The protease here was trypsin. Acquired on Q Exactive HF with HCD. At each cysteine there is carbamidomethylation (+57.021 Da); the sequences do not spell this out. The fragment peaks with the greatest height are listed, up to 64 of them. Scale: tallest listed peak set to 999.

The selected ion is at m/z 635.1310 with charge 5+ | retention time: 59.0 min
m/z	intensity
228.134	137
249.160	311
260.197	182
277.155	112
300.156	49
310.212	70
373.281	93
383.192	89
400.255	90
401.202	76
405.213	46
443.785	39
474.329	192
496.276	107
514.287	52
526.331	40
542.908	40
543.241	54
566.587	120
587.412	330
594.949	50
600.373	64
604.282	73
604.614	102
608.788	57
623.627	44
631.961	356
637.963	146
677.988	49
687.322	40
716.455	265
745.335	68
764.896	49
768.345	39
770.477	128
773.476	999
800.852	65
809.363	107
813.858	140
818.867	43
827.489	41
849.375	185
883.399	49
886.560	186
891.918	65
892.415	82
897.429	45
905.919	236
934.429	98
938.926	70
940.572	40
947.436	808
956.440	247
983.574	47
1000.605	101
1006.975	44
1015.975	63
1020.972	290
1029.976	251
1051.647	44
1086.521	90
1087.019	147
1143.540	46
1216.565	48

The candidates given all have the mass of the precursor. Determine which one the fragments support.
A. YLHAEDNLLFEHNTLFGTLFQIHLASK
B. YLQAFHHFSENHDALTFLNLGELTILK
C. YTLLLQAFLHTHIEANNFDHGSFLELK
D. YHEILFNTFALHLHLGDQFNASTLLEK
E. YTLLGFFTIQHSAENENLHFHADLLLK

B; YLQAFHHFSENHDALTFLNLGELTILK.

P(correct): 99%
Assigned peaks: 228.134 int LN, 249.160 a2+, 260.197 y2+, 277.155 b2+, 300.156 int DAL, 373.281 y3+, 401.202 int DALT, 405.213 b3+, 443.785 y8++, 474.329 y4+, 542.908 b13+++, 543.241 b13+++ iso1, 566.587 b14+++, 587.412 y5+, 604.282 b15+++, 604.614 b15+++ iso1, 637.963 b16+++, 716.455 y6+, 773.476 y7+, 813.858 b13++, 849.375 b14++, 886.560 y8+, 897.429 b7+, 905.919 b15++, 947.436 b16-H2O++, 956.440 b16++, 983.574 y9-NH3+, 1000.605 y9+, 1020.972 b17-H2O++, 1029.976 b17++, 1086.521 b18++, 1087.019 b18++ iso1, 1143.540 b19++